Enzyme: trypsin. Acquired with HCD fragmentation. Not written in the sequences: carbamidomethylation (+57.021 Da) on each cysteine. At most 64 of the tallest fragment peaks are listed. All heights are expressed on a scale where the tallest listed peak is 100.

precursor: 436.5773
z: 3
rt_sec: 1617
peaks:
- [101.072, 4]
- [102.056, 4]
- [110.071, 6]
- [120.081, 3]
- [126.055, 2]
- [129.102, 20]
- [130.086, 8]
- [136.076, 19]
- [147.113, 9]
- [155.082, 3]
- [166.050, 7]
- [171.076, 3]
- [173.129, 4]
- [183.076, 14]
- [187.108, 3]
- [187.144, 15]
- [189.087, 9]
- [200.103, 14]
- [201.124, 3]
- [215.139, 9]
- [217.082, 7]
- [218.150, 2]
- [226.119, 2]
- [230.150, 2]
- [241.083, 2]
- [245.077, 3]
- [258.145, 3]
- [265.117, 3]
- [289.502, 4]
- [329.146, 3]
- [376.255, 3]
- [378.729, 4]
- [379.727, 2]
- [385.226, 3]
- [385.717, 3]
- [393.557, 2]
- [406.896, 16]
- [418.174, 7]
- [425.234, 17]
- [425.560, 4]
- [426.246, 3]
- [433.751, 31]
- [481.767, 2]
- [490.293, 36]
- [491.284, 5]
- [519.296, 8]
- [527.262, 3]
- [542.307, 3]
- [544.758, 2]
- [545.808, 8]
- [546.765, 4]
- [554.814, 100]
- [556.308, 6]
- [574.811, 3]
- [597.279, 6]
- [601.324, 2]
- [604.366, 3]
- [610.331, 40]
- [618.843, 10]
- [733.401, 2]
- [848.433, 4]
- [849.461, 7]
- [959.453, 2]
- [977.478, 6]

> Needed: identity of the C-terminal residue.
Alanine [A].

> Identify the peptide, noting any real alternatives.
AQELPARAGRPAA
How sure: 0.99

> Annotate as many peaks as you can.
554.814 y11(2+), 490.293 y10(2+), 433.751 y9(2+), 425.234 y9-17(2+), 200.103 b2, 183.076 b2-17, 618.843 y12(2+), 545.808 y11-18(2+), 849.461 y9-17, 101.072 Q immonium, 102.056 E immonium, 542.307 y6, 329.146 b3, 258.145 y3, 385.226 y8(2+), 601.324 b12-17(2+)

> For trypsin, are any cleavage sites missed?
1 skipped, after R7.

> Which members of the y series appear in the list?
y3, y6, y8, y9, y10, y11 and y12.

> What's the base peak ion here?
The ion observed at m/z 554.814 is y11(2+). It represents the last 11 residues (ELPARAGRPAA), charge 2+.

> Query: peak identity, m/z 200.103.
m/z: 200.103 | Ion: b2 | Description: the first 2 residues (AQ), charge 1+